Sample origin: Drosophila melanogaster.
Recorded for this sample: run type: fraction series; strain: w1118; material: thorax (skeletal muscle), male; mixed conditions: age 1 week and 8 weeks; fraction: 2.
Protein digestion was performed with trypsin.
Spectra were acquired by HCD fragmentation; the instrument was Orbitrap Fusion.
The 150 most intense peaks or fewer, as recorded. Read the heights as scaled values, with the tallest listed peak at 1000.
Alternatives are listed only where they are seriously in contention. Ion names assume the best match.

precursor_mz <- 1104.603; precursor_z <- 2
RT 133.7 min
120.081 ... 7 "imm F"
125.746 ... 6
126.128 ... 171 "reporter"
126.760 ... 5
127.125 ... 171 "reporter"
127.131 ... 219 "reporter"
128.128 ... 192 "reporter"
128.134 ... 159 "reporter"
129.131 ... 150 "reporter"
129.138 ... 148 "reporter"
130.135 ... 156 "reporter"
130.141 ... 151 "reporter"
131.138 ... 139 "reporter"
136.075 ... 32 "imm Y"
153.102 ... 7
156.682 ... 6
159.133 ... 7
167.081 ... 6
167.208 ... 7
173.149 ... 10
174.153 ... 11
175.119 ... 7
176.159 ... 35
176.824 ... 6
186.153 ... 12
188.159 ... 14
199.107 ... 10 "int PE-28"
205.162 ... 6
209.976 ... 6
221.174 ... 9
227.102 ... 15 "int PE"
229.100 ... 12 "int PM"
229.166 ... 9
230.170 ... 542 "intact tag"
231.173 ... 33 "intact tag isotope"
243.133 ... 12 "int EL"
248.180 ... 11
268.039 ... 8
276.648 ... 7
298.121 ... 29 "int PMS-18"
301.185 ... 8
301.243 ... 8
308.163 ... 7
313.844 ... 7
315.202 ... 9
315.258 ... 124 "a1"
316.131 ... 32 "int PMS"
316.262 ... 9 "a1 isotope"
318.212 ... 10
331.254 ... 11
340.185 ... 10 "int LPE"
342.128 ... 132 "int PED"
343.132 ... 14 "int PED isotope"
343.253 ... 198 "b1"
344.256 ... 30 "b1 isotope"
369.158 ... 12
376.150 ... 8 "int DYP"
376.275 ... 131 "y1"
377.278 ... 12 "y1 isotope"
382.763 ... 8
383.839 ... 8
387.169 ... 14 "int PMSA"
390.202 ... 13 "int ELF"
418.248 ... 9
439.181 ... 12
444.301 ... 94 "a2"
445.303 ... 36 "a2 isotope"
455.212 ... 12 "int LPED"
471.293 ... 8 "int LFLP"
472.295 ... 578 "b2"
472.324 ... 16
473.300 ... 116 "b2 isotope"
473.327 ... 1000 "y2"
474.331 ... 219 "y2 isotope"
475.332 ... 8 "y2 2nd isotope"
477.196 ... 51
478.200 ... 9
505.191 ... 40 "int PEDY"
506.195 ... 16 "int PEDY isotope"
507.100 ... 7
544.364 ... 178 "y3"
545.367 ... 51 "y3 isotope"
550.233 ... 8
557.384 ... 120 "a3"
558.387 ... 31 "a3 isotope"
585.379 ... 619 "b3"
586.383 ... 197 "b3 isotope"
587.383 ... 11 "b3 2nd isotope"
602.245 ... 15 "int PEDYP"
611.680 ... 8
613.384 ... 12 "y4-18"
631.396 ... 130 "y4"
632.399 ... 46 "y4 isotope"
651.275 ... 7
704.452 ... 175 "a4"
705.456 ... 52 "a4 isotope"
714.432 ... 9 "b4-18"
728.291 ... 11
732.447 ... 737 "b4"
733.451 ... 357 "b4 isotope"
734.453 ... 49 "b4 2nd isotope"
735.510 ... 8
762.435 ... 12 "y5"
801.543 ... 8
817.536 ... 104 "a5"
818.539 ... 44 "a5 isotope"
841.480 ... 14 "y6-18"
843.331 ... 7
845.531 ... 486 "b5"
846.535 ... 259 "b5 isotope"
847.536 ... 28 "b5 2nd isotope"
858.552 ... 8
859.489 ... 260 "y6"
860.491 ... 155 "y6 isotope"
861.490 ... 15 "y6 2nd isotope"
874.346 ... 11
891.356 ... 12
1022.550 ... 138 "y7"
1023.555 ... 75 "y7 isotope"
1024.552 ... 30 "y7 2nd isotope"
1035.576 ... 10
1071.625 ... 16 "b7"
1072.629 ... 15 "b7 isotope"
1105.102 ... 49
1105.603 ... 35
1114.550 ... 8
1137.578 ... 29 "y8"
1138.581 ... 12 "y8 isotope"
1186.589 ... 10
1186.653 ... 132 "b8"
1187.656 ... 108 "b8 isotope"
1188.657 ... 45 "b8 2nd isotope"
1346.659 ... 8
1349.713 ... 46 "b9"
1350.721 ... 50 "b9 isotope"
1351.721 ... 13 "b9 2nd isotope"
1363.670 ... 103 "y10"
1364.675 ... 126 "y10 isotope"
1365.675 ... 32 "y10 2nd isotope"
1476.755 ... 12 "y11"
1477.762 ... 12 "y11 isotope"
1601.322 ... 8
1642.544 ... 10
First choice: (+229.16)-LELFLPEDYPMSAPK(+229.16)
Match probability: 99%
Modifications: a TMT 6/10/11-plex tag on the N-terminus and a TMT 6/10/11-plex tag on K15; Cleavages seen: 13 of 14; Source protein: Ubiquitin-conjugating enzyme E2 N (ben, P35128); Residues: 54-68; Protein's organism: Drosophila melanogaster; Precursor neutral mass: 2207.191 Da; Order taken from the database: P6-E7